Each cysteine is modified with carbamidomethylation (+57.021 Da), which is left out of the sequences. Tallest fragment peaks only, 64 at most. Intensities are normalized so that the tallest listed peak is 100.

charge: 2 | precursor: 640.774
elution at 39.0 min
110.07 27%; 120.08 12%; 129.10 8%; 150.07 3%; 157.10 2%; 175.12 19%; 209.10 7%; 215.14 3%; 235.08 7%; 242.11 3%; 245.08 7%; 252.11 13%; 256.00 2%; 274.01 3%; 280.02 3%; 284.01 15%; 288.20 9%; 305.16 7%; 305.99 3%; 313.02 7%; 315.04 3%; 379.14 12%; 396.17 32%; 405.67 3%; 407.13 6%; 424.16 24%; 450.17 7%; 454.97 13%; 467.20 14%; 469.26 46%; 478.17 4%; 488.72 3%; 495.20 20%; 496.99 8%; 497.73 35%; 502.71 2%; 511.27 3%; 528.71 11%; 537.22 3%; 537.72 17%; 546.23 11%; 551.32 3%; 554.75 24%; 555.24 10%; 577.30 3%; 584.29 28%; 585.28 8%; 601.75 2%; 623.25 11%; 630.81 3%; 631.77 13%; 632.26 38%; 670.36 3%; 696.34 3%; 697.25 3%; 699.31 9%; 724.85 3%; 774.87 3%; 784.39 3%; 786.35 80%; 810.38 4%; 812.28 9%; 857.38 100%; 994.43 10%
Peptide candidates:
* GDNHASDDFFR (secure, 99%)
Monoisotopic mass: 1279.5218 Da; Matched intensity: 72%; Source protein: 4-aminobutyrate aminotransferase, mitochondrial (ABAT, P80404); Position in protein: 300-310; Taxon: Homo sapiens
Fragment annotation:
110.07 27% imm(H); 120.08 12% imm(F); 129.10 8% none; 150.07 3% none; 157.10 2% none; 175.12 19% y1+; 209.10 7% int(HA); 215.14 3% none; 235.08 7% none; 242.11 3% none; 245.08 7% none; 252.11 13% int(NH); 256.00 2% none; 274.01 3% none; 280.02 3% none; 284.01 15% none; 288.20 9% none; 305.16 7% y2-NH3+; 305.99 3% none; 313.02 7% none; 315.04 3% none; 379.14 12% none; 396.17 32% a4+; 405.67 3% none; 407.13 6% b4-NH3+; 424.16 24% b4+; 450.17 7% none; 454.97 13% none; 467.20 14% a5+; 469.26 46% y3+; 478.17 4% b5-NH3+; 488.72 3% y8-H2O++; 495.20 20% b5+; 496.99 8% none; 497.73 35% y8++; 502.71 2% none; 511.27 3% none; 528.71 11% none; 537.22 3% none; 537.72 17% none; 546.23 11% y9-NH3++; 551.32 3% none; 554.75 24% y9++; 555.24 10% none; 577.30 3% none; 584.29 28% y4+; 585.28 8% none; 601.75 2% none; 623.25 11% none; 630.81 3% none; 631.77 13% p-H2O++; 632.26 38% p-NH3++; 670.36 3% none; 696.34 3% none; 697.25 3% b7+; 699.31 9% y5+; 724.85 3% none; 774.87 3% none; 784.39 3% none; 786.35 80% y6+; 810.38 4% none; 812.28 9% b8+; 857.38 100% y7+; 994.43 10% none

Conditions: Organism: Homo sapiens. Fragmentation mode: HCD.